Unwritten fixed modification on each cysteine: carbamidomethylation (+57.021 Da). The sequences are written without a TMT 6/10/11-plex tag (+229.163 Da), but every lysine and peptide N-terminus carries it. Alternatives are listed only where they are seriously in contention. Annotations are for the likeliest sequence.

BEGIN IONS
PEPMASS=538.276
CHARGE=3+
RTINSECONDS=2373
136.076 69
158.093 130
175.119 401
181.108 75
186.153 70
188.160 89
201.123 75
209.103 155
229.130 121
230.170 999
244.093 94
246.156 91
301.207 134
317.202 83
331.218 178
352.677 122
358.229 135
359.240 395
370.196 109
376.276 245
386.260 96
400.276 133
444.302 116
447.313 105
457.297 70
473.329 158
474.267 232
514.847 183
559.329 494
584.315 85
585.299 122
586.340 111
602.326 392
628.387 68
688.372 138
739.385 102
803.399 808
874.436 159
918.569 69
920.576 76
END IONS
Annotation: {"y1": 175.119, "y2": 246.156, "y3": 359.240, "y4": 474.267, "y5": 602.326, "y6": 739.385, "y6++": 370.196, "b1": 331.218, "b2": 444.302, "b3": 559.329, "b4": 688.372, "b5": 803.399, "b6": 874.436, "y1-NH3": 158.093, "y2-NH3": 229.130, "y5-H2O": 584.315, "y5-NH3": 585.299, "AH-CO internal": 181.108, "AH internal": 209.103, "QD internal": 244.093, "cleaved tag": 230.170}
ID: TLDEDAHQDIAR - near certain
Modified residues: only the fixed ones
Elemental formula: C64[13C]4H110N19[15N]O25
Theoretical neutral mass: 1611.8056 Da
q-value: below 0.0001
Protein match: Phenazine biosynthesis-like domain-containing protein 2 (Pbld2, Q9CXN7)
Protein positions: 29-40
Species: Mus musculus
Neutral mass: 1611.806 Da

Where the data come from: Sample species: Mus musculus. Protein cleavage by trypsin. Which instrument? Q Exactive HF.